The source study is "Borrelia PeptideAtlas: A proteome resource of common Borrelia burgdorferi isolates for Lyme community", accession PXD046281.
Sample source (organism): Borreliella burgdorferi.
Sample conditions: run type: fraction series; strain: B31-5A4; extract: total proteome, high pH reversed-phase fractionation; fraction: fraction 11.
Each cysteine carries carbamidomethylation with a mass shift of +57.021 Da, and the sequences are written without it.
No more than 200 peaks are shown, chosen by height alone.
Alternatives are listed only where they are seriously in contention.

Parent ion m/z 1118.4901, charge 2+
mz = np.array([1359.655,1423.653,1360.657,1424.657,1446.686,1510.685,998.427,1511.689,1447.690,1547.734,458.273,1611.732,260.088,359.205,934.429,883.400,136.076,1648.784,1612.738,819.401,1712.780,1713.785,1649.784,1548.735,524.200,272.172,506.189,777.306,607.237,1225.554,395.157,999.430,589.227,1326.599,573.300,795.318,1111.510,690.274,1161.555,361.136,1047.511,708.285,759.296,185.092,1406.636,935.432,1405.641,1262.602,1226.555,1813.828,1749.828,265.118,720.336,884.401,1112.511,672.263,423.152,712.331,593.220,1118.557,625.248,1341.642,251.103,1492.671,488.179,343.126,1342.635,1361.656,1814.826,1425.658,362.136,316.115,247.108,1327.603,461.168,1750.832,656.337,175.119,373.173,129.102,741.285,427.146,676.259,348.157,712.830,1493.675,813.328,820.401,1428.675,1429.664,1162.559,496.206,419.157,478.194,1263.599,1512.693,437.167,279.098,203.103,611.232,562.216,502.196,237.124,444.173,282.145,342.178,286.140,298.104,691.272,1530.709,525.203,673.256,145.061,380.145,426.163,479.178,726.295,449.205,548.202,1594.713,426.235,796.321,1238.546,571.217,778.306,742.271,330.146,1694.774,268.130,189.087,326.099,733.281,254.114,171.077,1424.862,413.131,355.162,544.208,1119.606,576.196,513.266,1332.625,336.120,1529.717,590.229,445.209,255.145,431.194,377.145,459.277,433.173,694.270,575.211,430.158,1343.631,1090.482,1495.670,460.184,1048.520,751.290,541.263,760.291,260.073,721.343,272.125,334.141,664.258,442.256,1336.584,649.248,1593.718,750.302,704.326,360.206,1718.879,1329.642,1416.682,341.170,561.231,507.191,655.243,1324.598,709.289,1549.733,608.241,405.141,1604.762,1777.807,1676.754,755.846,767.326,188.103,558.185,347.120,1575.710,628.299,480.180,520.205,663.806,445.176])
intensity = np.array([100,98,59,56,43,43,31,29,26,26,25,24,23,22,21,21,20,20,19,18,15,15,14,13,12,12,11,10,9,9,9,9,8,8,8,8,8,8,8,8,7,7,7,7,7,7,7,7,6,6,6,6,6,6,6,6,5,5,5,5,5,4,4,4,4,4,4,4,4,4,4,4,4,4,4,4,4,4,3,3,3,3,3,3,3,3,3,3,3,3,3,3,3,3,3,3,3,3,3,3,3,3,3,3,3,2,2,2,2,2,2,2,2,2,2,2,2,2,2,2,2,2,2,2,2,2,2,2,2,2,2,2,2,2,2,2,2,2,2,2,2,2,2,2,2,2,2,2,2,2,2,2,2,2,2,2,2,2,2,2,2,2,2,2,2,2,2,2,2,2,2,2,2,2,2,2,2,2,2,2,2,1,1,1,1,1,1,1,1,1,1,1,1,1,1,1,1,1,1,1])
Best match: SGDYTTTSPTNIDYM[Oxidation]DVSPR, 99%
Chemical formula: C93H142N24O38S; Calculated mass: 2234.9638 Da; Precursor mass error: +0.8 ppm; Explained intensity: 82%; Bonds covered: 18 of 19; Precursor neutral mass: 2234.966 Da; Order taken from the database: S1-G2
Assignments:
ion	m/z
y12-64	1359.655
y12	1423.653
y12-64 M+1	1360.657
y12 M+1	1424.657
y13-64	1446.686
y13	1510.685
y8	998.427
y13 M+1	1511.689
y13-64 M+1	1447.690
y14-64	1547.734
y4	458.273
y14	1611.732
b3	260.088
y3	359.205
y8-64	934.429
y7	883.400
immonium Y	136.076
y15-64	1648.784
y14 M+1	1612.738
y7-64	819.401
y15	1712.780
y15 M+1	1713.785
y15-64 M+1	1649.784
y14-64 M+1	1548.735
b5	524.200
y2	272.172
b5-18	506.189
b6-18	607.237
y10	1225.554
a4	395.157
y8 M+1	999.430
y11	1326.599
y5	573.300
b8-18	795.318
y9	1111.510
y10-64	1161.555
y9-64	1047.511
b7-18	708.285
SP internal	185.092
y12-17	1406.636
y8-64 M+1	935.432
y12-18	1405.641
y11-64	1262.602
y10 M+1	1226.555
y16	1813.828
y16-64	1749.828
YT internal	265.118
y6	720.336
y7 M+1	884.401
y9 M+1	1112.511
b4	423.152
y12^2+	712.331
b6	625.248
DY-28 internal	251.103
y13-18	1492.671
y12-64 M+2	1361.656
y16 M+1	1814.826
y12 M+2	1425.658
M[Oxidation]DV internal	362.136
YT-18 internal	247.108
y11 M+1	1327.603
y16-64 M+1	1750.832
y6-64	656.337
y1	175.119
y12^2+ M+1	712.830
y13-18 M+1	1493.675
b8	813.328
y7-64 M+1	820.401
y10-64 M+1	1162.559
a5	496.206
y11-64 M+1	1263.599
y13 M+2	1512.693
GDYT internal	437.167
DY internal	279.098
TT internal	203.103
YT-28 internal	237.124
y3-17	342.178
TSP internal	286.140
YM[Oxidation]DV internal	525.203
b2	145.061
DYT internal	380.145
b7	726.295
y14-17	1594.713
PTNI internal	426.235
b8-18 M+1	796.321
b12	1238.546
y15-18	1694.774
TSP-18 internal	268.130
TS internal	189.087
TS-18 internal	171.077
GDY internal	336.120
y2-17	255.145
y4 M+1	459.277
y9-64 M+1	1048.520
PTNID internal	541.263
y6 M+1	721.343
y14-18	1593.718
PTNIDY internal	704.326
y3 M+1	360.206
b5-18 M+1	507.191
b7-18 M+1	709.289
y14-64 M+2	1549.733
b6-18 M+1	608.241
b4-18	405.141
y13^2+	755.846
y11^2+	663.806